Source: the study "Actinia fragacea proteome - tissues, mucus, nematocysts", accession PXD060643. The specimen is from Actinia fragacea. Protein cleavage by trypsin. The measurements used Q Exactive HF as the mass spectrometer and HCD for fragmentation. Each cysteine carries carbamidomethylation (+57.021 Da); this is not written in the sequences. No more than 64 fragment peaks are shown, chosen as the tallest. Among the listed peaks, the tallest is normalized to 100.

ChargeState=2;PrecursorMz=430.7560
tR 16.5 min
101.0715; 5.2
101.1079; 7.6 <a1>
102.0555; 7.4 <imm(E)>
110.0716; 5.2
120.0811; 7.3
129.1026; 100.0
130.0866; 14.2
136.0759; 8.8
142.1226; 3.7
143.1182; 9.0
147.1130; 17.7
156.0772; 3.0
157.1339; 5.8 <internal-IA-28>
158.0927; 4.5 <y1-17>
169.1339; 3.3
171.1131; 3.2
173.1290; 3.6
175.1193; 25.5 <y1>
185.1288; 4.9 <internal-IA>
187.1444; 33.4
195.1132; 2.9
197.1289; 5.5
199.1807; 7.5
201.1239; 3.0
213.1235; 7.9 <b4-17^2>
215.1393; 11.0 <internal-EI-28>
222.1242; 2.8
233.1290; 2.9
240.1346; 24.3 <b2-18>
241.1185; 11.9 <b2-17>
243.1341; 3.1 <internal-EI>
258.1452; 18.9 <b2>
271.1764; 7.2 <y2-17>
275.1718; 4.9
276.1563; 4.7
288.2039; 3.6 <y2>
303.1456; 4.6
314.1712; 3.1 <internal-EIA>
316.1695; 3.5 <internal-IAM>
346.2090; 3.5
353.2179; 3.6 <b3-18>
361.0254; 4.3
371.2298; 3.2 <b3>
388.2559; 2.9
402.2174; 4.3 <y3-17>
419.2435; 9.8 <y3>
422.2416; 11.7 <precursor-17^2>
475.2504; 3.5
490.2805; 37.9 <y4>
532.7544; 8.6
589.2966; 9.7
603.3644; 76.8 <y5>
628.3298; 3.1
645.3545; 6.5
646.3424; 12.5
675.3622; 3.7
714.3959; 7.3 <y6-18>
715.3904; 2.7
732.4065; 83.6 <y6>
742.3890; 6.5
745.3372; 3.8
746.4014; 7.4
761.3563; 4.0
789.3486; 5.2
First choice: KEIAMLR 99%
Mods: none | Chemical formula: C37H69N11O10S | Matched intensity: 53% | Bonds covered: 6 of 6 | Measured neutral mass: 859.497 Da